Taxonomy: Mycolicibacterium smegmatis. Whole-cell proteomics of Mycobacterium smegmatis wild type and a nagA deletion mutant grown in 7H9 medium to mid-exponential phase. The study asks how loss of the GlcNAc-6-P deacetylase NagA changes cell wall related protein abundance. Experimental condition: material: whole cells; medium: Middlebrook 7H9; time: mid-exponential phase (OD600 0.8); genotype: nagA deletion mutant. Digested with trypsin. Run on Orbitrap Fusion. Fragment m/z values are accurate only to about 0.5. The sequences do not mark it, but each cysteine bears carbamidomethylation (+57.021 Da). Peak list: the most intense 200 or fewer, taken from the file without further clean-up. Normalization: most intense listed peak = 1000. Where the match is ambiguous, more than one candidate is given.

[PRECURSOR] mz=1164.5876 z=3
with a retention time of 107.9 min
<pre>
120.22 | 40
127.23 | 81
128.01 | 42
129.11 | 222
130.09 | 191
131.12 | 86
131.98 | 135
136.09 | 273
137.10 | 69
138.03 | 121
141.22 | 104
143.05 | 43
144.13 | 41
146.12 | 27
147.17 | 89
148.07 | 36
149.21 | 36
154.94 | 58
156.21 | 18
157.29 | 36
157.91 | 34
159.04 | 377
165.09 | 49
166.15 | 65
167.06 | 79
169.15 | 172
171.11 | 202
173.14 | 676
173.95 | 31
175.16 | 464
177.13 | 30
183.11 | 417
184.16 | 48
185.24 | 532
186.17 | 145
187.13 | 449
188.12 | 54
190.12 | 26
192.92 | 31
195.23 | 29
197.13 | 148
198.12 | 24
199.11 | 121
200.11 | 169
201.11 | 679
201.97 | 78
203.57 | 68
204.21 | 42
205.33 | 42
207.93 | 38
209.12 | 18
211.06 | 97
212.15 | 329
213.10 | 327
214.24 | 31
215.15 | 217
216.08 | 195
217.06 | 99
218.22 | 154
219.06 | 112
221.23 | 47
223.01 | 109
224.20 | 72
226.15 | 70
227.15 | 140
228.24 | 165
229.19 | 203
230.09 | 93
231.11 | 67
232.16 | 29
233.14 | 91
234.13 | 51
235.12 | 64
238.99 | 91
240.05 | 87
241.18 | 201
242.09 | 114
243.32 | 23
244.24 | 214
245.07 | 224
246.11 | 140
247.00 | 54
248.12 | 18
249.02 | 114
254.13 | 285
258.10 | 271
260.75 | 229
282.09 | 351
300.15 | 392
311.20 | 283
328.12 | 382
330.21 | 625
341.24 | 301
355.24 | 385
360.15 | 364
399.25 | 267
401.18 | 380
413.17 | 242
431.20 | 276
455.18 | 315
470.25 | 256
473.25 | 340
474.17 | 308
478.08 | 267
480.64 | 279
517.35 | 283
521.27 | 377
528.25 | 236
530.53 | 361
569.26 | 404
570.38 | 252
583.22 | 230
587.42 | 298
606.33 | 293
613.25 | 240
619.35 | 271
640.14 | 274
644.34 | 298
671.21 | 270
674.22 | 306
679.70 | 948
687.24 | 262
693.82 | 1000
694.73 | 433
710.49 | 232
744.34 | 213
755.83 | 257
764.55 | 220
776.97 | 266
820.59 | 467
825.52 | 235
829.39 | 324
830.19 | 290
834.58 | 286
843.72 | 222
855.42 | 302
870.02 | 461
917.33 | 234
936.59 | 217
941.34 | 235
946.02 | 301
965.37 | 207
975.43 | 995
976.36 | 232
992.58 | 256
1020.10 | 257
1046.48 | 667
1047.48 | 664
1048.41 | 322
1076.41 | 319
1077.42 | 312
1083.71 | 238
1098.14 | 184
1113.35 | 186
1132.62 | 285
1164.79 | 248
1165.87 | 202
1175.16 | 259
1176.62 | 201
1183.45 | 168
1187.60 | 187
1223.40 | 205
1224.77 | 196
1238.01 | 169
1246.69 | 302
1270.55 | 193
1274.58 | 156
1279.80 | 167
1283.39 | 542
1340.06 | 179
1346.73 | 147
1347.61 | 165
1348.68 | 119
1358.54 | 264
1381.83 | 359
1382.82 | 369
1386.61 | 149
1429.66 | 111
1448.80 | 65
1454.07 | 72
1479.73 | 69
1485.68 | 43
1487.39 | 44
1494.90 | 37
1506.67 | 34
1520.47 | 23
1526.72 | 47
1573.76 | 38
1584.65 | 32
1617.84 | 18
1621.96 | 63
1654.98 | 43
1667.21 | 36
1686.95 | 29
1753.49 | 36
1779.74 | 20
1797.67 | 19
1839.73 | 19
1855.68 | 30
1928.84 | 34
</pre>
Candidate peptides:
* TVEAWEVLPDFASVNWHEPGSPELAELLLSR [good, 90%]
Bond coverage: 6 of 30; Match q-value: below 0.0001; Observed mass: 3490.741 Da; Order not fixed by the main ion series: T1-V2, E6-A12, S13-S30
Ions assigned:
y1 +R: 175.16
y29 3+: 1098.14
b2 +TV: 201.11
b3 +E: 330.21
b4 +A: 401.18
b5 +W: 587.42
b12: 1358.54
y4-H2O: 470.25
y30-H2O 2+: 1686.95
b2-H2O: 183.11
b5-H2O: 569.26
b14-H2O: 1526.72
a2: 173.14
y2-NH3 or y4 2+: 245.07
y21 2+ or b21 2+: 1176.62
y13 or b25 2+: 1381.83
F immonium: 120.22
W immonium: 159.04